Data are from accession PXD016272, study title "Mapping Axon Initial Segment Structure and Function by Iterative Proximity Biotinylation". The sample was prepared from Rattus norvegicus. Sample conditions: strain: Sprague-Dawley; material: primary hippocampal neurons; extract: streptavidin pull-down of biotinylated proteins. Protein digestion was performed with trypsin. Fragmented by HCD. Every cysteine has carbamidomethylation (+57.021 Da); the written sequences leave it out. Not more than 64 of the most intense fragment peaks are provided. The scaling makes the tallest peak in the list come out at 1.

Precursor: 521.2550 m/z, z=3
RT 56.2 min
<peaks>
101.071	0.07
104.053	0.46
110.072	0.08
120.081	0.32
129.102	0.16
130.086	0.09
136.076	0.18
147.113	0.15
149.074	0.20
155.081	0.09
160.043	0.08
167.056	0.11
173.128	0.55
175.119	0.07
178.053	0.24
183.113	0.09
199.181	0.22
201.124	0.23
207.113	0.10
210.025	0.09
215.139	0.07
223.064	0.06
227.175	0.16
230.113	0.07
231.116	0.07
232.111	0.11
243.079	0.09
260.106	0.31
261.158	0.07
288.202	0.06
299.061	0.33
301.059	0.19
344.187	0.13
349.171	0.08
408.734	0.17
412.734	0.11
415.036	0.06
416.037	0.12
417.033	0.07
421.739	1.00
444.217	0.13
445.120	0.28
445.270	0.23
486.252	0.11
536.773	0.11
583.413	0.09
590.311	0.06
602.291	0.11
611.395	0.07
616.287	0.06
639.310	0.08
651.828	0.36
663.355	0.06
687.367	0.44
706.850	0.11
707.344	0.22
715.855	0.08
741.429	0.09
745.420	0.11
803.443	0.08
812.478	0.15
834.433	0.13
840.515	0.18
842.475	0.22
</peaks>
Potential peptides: {"MQVMTHFPGAISDK": "confident"}
Theoretical neutral mass: 1560.7429 Da | Precursor error: +0.2 ppm | Intensity explained: 36% | Cleavages seen: 10 of 13 | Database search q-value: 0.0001 | Protein: D-beta-hydroxybutyrate dehydrogenase, mitochondrial (Bdh1, P29147) | Protein positions: 326-339 | Species: Rattus norvegicus | Neutral mass: 1560.743 Da | Residues the ladder does not order: G9-I11, S12-D13
Ion assignments:
<peaks>
101.071	0.07 imm. Q
104.053	0.46 imm. M
110.072	0.08 imm. H
120.081	0.32 imm. F
129.102	0.16 y1-H2O
130.086	0.09 y1-NH3
136.076	0.18 unassigned
147.113	0.15 y1
149.074	0.20 unassigned
155.081	0.09 unassigned
160.043	0.08 unassigned
167.056	0.11 unassigned
173.128	0.55 unassigned
175.119	0.07 unassigned
178.053	0.24 unassigned
183.113	0.09 unassigned
199.181	0.22 unassigned
201.124	0.23 unassigned
207.113	0.10 unassigned
210.025	0.09 unassigned
215.139	0.07 unassigned
223.064	0.06 unassigned
227.175	0.16 unassigned
230.113	0.07 unassigned
231.116	0.07 unassigned
232.111	0.11 a2
243.079	0.09 b2-NH3
260.106	0.31 b2
261.158	0.07 unassigned
288.202	0.06 unassigned
299.061	0.33 unassigned
301.059	0.19 unassigned
344.187	0.13 y7++
349.171	0.08 y3
408.734	0.17 unassigned
412.734	0.11 unassigned
415.036	0.06 unassigned
416.037	0.12 unassigned
417.033	0.07 unassigned
421.739	1.00 unassigned
444.217	0.13 unassigned
445.120	0.28 unassigned
445.270	0.23 unassigned
486.252	0.11 y9++
536.773	0.11 y10++
583.413	0.09 unassigned
590.311	0.06 y6
602.291	0.11 y11++
611.395	0.07 unassigned
616.287	0.06 unassigned
639.310	0.08 unassigned
651.828	0.36 y12++
663.355	0.06 unassigned
687.367	0.44 y7
706.850	0.11 y13-H2O++
707.344	0.22 y13-NH3++
715.855	0.08 y13++
741.429	0.09 unassigned
745.420	0.11 unassigned
803.443	0.08 unassigned
812.478	0.15 unassigned
834.433	0.13 y8
840.515	0.18 unassigned
842.475	0.22 unassigned
</peaks>